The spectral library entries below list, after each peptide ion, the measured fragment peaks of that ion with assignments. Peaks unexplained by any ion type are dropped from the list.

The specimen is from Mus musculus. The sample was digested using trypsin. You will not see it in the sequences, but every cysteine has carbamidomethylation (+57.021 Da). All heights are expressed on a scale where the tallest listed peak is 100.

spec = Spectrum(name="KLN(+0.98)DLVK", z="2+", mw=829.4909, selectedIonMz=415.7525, m_z=np.array([101.1077,129.1022,130.0862,147.1126,225.1590,228.1722,242.1845,246.1810,344.1445,359.2643,406.7463,443.2140,454.2292,455.2127,472.2393,474.2930,567.3138,568.3009,585.3297,589.3191]), rel=np.array([6,100,36,52,2,4,4,9,11,5,2,5,2,4,5,6,3,4,5,21]), assignment=["a1","y1-H2O","y1-NH3","y1","b2-NH3","y2-H2O","b2","y2","int(LN(+0.98)D)","y3","precursor-H2O++","int(N(+0.98)DLV)","b4-H2O","b4-NH3","b4","y4","b5-H2O","b5-NH3","b5","y5"])
Match confidence: 0.99

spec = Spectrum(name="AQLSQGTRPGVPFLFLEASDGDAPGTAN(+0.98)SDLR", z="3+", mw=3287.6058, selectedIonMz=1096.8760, m_z=np.array([120.0812,155.0814,172.1083,175.1191,183.0765,200.1028,201.0866,201.1232,217.1344,233.1642,243.1336,245.1280,261.1590,288.2029,313.1868,358.2120,403.2284,466.2276,490.2622,505.2802,605.2879,670.3585,670.8583,676.3267,726.8991,727.4023,747.4100,777.3775,800.4433,834.3976,842.4470,856.9766,857.4743,913.4340,931.4475,1002.4869,1088.5205,1091.1982,1174.5330,1289.5586,1339.7166,1340.7126,1372.1735,1376.5955,1377.5940,1447.6357,1448.6315,1452.7935,1453.7930,1576.6682]), rel=np.array([12,9,6,13,11,40,6,5,6,6,8,15,9,68,9,17,5,12,45,10,25,5,7,15,9,15,9,5,11,11,28,5,7,6,100,34,5,5,26,11,6,6,6,19,19,12,13,9,11,7]), assignment=["imm. F","int(PG)","a2","y1","b2-NH3","b2","int(EA)","int(LS)","int(PF-CO)","int(FL-CO)","int(LE)","int(PF)","int(FL)","y2","b3","int(PFL)","y3","y9++","y4","int(PFLF)","y5","b13++","b13++ iso1","y6","b14++","b14++ iso1","int(PFLFLE)","y7","b15++","y8","b8","b16++","b16++ iso1","y9-H2O","y9","y10","y21-H2O++","precursor-NH3+++","y12","y13","b13","b13 iso1","y27-H2O++","y14","y14 iso1","y15","y15 iso1","b14","b14 iso1","y16"])
Match confidence: 0.99